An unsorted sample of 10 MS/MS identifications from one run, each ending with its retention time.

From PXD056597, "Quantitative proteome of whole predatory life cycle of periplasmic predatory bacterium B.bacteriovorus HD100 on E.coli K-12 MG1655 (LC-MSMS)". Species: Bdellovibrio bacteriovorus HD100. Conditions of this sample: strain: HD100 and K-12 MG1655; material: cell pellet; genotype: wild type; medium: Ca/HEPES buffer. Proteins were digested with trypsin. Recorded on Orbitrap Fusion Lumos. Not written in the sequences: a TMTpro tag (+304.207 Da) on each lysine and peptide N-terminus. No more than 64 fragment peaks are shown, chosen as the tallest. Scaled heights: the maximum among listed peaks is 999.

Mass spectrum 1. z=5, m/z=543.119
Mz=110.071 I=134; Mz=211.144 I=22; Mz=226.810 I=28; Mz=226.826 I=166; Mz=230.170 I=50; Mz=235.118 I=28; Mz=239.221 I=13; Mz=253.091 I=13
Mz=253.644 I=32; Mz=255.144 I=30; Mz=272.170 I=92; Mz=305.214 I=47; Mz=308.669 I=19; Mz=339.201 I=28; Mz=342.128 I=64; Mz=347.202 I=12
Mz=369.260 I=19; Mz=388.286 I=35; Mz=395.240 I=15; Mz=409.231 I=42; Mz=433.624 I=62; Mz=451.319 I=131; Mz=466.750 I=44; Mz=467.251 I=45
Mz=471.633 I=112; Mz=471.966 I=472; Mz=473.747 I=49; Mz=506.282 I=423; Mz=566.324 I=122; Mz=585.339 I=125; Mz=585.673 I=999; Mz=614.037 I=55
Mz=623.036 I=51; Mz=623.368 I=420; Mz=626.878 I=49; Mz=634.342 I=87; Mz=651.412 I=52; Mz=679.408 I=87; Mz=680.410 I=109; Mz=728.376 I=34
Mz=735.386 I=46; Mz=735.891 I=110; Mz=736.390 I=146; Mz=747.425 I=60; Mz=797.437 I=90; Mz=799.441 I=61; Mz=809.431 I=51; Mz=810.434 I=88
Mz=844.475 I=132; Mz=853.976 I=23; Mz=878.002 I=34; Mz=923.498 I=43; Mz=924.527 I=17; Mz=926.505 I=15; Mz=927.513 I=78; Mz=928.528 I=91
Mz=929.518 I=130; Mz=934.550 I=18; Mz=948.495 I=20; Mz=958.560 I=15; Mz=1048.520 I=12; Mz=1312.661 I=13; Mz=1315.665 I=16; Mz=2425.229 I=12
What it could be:
  KEKDPEDIPLQPHPR (99%)
Peak identities: 585.673 b7+++ | 471.966 b4+++ | 506.282 y4+ | 623.368 b8+++ | 110.071 H immonium | 844.475 y7+ | 272.170 y2+ | 634.342 y5+ | 342.128 internal DPE | 433.624 b3+++ | 747.425 y6+ | 305.214 intact tag | 923.498 y13++ | 409.231 y3+ | 878.002 b7++ | 253.644 y4++ | 255.144 y2-NH3+ | 235.118 internal PH | 339.201 internal PLQ | 211.144 internal IP | 369.260 b1++ | 934.550 b8++
Elution time: 50.0 minutes

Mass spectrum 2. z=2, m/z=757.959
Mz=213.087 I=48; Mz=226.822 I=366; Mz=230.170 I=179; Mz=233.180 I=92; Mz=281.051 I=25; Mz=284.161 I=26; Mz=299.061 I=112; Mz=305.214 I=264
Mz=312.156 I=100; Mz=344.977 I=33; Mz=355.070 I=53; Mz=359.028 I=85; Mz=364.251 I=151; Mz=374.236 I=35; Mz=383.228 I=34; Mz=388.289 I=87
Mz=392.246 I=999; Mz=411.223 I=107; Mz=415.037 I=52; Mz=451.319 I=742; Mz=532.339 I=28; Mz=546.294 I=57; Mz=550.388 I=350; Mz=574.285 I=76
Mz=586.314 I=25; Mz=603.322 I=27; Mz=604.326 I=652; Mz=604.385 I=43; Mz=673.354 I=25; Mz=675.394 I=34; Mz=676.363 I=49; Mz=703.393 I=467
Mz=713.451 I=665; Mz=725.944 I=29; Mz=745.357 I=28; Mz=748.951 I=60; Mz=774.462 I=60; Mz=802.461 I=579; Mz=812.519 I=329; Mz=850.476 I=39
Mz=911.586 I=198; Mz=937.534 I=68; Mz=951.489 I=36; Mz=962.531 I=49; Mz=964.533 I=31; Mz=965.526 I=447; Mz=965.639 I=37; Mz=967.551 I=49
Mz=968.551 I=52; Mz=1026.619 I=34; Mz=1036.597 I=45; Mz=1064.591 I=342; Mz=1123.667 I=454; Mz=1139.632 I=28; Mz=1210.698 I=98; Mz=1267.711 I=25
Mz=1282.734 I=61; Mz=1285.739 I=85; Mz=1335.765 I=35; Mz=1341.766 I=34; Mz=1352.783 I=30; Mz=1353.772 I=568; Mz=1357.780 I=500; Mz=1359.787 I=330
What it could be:
  SPDVVYVK (99%)
Peak identities: 392.246 b1+ | 451.319 y1+ | 713.451 y3+ | 604.326 b3+ | 802.461 b5+ | 703.393 b4+ | 1123.667 y7+ | 965.526 b6+ | 550.388 y2+ | 1064.591 b7+ | 812.519 y4+ | 305.214 intact tag | 911.586 y5+ | 364.251 a1+ | 411.223 internal PDVV | 312.156 internal PDV | 574.285 internal PDVVY | 937.534 a6+ | 748.951 precursor-H2O++ | 774.462 a5+ | 213.087 internal PD | 1036.597 a7+ | 1026.619 y6+ | 675.394 a4+ | 586.314 b3-H2O+ | 673.354 internal PDVVYV
Elution time: 59.8 minutes

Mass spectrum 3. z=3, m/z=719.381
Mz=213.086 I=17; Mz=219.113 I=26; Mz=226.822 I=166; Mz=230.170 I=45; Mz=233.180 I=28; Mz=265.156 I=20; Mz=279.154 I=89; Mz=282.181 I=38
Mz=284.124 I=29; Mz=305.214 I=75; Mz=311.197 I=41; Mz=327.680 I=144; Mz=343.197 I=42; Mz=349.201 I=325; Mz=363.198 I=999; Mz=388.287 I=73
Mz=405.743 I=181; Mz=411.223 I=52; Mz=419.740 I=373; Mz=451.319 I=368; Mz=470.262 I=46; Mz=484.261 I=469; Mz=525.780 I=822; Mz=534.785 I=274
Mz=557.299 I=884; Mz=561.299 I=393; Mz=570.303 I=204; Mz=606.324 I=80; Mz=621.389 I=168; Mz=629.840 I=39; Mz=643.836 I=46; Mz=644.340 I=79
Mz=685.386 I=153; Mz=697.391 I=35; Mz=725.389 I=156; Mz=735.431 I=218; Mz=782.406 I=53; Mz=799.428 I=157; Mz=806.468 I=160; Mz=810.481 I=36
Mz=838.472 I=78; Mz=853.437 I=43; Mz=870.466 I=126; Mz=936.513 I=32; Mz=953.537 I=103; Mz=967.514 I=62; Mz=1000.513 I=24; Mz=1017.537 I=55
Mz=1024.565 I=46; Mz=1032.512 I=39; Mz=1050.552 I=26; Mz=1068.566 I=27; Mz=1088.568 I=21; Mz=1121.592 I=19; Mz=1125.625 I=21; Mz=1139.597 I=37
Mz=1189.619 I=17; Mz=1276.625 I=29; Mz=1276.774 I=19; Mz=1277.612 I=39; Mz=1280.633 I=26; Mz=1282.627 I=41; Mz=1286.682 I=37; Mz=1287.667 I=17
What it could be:
  DHPAIETAFANSM(+15.99)K (99%)
Peak identities: 363.198 b4++ | 557.299 b2+ | 525.780 b7-H2O++ | 484.261 b6++ | 561.299 b8-H2O++ | 419.740 b5++ | 451.319 y1+ | 534.785 b7++ | 735.431 y4-CH4SO+ | 570.303 b8++ | 621.389 y3-CH4SO+ | 806.468 y5-CH4SO+ | 799.428 y4+ | 725.389 b4+ | 685.386 y3+ | 327.680 b3++ | 870.466 y5+ | 953.537 y6-CH4SO+ | 279.154 b2++ | 838.472 b5+ | 305.214 intact tag | 967.514 b6+ | 1017.537 y6+ | 782.406 y4-NH3+ | 411.223 internal PAIE | 643.836 b9++ | 853.437 y5-NH3+ | 343.197 y3++ | 311.197 y3-CH4SO++ | 282.181 internal PAI | 1139.597 b8+ | 810.481 a5+ | 697.391 a4+ | 1068.566 b7+ | 219.113 internal AF | 1050.552 b7-H2O+ | 1000.513 y6-NH3+ | 1088.568 y7+ | 1125.625 y8-CH4SO+ | 1121.592 b8-H2O+ | 1189.619 y8+
Elution time: 56.5 minutes

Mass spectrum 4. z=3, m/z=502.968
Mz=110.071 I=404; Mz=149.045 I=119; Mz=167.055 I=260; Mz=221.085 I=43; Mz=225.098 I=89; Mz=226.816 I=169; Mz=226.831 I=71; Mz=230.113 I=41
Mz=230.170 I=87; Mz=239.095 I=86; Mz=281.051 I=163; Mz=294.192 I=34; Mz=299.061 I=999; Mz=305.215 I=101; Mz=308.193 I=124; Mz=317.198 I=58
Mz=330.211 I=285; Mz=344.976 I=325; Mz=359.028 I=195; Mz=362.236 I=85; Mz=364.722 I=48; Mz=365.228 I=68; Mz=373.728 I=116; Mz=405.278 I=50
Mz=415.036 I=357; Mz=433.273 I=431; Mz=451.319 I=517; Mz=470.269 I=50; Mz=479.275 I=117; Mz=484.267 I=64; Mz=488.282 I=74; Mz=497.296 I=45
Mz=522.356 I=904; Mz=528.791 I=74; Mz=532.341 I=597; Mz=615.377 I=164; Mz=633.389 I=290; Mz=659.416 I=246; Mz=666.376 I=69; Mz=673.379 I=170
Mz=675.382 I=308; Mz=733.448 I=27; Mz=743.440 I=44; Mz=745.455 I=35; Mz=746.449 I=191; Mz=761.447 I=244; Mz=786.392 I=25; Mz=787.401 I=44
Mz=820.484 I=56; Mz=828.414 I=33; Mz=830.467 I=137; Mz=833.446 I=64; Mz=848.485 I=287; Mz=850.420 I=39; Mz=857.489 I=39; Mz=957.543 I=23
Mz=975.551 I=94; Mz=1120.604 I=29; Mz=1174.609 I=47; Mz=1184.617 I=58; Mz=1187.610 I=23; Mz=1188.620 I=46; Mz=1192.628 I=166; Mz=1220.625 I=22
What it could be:
  GAVTQSHAK (99%)
Peak identities: 522.356 y2+ | 532.341 b3+ | 451.319 y1+ | 433.273 b2+ | 110.071 H immonium | 633.389 b4+ | 848.485 b6+ | 330.211 y3++ | 659.416 y3+ | 761.447 b5+ | 746.449 y4+ | 615.377 b4-H2O+ | 830.467 b6-H2O+ | 479.275 y6-H2O++ | 373.728 y4++ | 305.215 intact tag | 975.551 y6+ | 225.098 internal SH | 362.236 b1+ | 488.282 y6++ | 528.791 b8++ | 484.267 b7-H2O++ | 820.484 a6+ | 405.278 a2+ | 364.722 y4-H2O++ | 497.296 precursor-NH3+++ | 743.440 b5-H2O+ | 230.113 internal TQ | 733.448 a5+ | 957.543 y6-H2O+
Elution time: 30.6 minutes

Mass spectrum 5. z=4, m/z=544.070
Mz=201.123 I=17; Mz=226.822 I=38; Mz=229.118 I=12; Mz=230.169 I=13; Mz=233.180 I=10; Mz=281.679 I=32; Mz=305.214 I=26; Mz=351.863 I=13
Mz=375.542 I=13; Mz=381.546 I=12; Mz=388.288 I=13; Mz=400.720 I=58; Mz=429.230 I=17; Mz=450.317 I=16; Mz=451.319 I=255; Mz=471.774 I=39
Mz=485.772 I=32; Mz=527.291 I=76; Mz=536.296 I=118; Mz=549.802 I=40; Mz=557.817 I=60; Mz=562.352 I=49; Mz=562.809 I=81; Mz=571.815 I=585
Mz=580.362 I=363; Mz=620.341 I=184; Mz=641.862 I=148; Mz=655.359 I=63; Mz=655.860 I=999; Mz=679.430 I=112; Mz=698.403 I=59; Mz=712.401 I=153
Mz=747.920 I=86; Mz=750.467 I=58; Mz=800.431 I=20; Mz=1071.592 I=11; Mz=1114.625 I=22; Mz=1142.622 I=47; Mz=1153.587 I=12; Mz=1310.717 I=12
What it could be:
  RSHDGLTAPAIAVEK (99%)
Peak identities: 655.860 b10++ | 571.815 b8++ | 580.362 y2+ | 451.319 y1+ | 620.341 b9++ | 712.401 b11++ | 536.296 b7++ | 679.430 y3+ | 747.920 b12++ | 562.809 b8-H2O++ | 527.291 b7-H2O++ | 400.720 b4++ | 750.467 y4+ | 562.352 y2-H2O+ | 1142.622 b8+ | 281.679 y2-H2O++ | 485.772 b6++ | 305.214 intact tag | 1114.625 a8+ | 800.431 b4+ | 201.123 internal VE-CO | 429.230 b5++ | 229.118 internal VE | 1310.717 b10+ | 381.546 b8+++ | 1071.592 b7+
Elution time: 54.0 minutes

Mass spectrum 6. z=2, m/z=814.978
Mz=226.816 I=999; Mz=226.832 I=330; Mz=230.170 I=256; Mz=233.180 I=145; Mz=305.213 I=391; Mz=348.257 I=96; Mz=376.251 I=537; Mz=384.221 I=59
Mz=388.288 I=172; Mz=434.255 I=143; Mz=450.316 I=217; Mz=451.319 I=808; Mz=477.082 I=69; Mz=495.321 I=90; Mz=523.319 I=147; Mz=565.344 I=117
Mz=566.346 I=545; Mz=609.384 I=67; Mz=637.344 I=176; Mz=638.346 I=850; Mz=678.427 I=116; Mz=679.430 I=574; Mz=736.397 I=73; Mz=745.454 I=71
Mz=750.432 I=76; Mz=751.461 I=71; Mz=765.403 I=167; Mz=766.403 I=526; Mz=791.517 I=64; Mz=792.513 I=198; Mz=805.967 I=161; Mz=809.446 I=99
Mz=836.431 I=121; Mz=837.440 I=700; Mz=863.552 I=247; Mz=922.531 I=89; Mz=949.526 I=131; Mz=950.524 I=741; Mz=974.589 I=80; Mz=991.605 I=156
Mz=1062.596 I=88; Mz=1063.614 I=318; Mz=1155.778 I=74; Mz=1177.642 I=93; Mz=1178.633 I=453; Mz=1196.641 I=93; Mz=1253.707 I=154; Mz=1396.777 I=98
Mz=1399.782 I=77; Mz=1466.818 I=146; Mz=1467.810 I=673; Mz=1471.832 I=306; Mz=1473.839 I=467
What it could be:
  AFDQAIIDK (99%)
Peak identities: 638.346 b3+ | 451.319 y1+ | 950.524 b6+ | 837.440 b5+ | 679.430 y3+ | 566.346 y2+ | 376.251 b1+ | 766.403 b4+ | 1178.633 b8+ | 305.213 intact tag | 1063.614 b7+ | 863.552 y5+ | 792.513 y4+ | 805.967 precursor-H2O++ | 991.605 y6+ | 1253.707 y8+ | 523.319 b2+ | 809.446 a5+ | 348.257 a1+ | 495.321 a2+ | 922.531 a6+ | 974.589 y6-NH3+
Elution time: 70.3 minutes

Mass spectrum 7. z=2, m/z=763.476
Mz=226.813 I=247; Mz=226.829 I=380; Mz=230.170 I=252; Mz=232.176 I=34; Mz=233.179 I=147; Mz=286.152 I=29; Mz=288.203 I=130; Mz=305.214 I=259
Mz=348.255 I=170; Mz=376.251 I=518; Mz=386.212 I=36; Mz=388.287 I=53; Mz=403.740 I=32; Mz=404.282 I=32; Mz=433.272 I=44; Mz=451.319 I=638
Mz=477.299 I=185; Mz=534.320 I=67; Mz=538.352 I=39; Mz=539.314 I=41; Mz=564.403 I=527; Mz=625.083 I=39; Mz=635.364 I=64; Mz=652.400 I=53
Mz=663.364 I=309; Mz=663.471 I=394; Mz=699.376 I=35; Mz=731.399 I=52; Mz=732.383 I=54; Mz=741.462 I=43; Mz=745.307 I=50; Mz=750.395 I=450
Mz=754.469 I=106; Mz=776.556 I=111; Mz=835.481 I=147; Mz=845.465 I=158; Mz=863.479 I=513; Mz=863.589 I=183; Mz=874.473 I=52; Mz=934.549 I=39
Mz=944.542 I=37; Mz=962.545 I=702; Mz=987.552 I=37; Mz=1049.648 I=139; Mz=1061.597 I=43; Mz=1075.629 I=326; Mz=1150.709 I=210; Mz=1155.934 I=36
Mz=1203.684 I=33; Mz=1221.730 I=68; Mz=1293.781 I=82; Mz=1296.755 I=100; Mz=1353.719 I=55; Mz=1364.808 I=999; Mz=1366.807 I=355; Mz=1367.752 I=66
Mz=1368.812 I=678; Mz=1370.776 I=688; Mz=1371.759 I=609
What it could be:
  ATGESIVLK (99%)
Peak identities: 962.545 b7+ | 451.319 y1+ | 564.403 y2+ | 376.251 b1+ | 863.479 b6+ | 750.395 b5+ | 663.471 y3+ | 1075.629 b8+ | 663.364 b4+ | 305.214 intact tag | 477.299 b2+ | 863.589 y5+ | 348.255 a1+ | 845.465 b6-H2O+ | 835.481 a6+ | 1049.648 y7+ | 776.556 y4+ | 754.469 precursor-H2O++ | 534.320 b3+ | 635.364 a4+ | 732.383 b5-H2O+ | 934.549 a7+ | 944.542 b7-H2O+
Elution time: 62.0 minutes

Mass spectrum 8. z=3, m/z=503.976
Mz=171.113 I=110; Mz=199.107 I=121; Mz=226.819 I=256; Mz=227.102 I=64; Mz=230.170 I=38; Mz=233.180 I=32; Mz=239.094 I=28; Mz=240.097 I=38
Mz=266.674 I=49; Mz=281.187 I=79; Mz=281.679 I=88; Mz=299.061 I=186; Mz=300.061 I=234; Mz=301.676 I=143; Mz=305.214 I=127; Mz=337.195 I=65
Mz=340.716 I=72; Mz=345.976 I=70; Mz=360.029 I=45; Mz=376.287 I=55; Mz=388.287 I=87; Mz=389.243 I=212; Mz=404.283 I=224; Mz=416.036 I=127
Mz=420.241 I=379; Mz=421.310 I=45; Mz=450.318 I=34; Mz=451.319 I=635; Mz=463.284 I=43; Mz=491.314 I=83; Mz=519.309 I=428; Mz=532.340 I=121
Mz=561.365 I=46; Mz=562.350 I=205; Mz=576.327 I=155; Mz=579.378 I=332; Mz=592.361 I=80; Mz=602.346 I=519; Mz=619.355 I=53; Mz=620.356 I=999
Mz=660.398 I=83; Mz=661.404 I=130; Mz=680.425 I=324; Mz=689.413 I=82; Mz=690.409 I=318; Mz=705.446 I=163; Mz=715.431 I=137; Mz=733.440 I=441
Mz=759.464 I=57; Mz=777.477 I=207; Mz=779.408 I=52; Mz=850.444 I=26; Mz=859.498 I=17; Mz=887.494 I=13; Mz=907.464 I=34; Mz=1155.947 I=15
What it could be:
  DVTLPTQK (99%)
Peak identities: 620.356 b3+ | 451.319 y1+ | 602.346 b3-H2O+ | 733.440 b4+ | 519.309 b2+ | 420.241 b1+ | 579.378 y2+ | 680.425 y3+ | 389.243 y4++ | 777.477 y4+ | 562.350 y2-NH3+ | 705.446 a4+ | 715.431 b4-H2O+ | 305.214 intact tag | 199.107 internal PT | 171.113 internal PT-CO | 281.679 y2-NH3++ | 491.314 a2+ | 592.361 a3+ | 340.716 y3++ | 759.464 y4-H2O+ | 561.365 y2-H2O+
Elution time: 57.1 minutes

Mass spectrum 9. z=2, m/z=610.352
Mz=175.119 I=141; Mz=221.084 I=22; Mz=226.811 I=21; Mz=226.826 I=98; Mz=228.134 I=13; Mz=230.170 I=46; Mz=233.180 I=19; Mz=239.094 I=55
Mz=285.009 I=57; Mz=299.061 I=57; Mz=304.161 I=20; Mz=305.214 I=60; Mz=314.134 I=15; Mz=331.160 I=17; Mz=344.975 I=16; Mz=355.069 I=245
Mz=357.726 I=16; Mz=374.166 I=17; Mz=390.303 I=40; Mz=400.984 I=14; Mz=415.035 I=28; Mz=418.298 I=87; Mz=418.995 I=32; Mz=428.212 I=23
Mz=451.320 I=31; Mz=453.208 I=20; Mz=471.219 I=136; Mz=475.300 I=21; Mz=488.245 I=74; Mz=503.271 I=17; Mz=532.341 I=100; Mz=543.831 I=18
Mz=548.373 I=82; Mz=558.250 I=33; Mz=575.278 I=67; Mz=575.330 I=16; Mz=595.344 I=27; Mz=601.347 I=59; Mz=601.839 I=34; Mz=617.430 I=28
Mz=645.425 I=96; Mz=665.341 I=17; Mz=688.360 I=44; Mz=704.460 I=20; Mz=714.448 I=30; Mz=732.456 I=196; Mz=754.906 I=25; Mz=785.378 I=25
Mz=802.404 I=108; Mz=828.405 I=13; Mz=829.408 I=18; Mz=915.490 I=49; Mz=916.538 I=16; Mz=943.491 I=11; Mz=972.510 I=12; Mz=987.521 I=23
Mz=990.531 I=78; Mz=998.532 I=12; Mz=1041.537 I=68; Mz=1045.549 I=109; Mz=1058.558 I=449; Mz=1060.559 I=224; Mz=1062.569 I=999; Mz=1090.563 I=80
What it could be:
  LNLSPSER (99%)
Peak identities: 732.456 b4+ | 175.119 y1+ | 471.219 y4-NH3+ | 802.404 y7+ | 532.341 b2+ | 645.425 b3+ | 418.298 b1+ | 488.245 y4+ | 575.278 y5+ | 305.214 intact tag | 601.347 precursor-H2O++ | 688.360 y6+ | 390.303 a1+ | 601.839 precursor-NH3++ | 558.250 y5-NH3+ | 714.448 b4-H2O+ | 617.430 a3+ | 785.378 y7-NH3+ | 704.460 a4+ | 304.161 y2+ | 374.166 y3-NH3+ | 916.538 b6+ | 314.134 internal PSE
Elution time: 51.9 minutes

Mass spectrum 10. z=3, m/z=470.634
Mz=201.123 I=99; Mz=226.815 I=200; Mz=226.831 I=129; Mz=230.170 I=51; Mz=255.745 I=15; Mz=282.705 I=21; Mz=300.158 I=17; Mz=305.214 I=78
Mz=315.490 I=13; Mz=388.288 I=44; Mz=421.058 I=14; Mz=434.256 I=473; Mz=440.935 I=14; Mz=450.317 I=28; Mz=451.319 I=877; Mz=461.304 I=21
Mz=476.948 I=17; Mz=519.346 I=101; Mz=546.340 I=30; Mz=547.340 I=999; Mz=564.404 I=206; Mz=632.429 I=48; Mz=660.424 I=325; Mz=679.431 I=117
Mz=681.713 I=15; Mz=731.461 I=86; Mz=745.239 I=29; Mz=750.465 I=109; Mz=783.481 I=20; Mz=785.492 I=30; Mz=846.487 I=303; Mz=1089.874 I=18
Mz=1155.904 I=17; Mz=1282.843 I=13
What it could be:
  ELIADLK (98%)
Peak identities: 547.340 b2+ | 451.319 y1+ | 434.256 b1+ | 660.424 b3+ | 846.487 b5+ | 564.404 y2+ | 679.431 y3+ | 750.465 y4+ | 519.346 a2+ | 731.461 b4+ | 305.214 intact tag | 632.429 a3+ | 282.705 y2++
Elution time: 74.6 minutes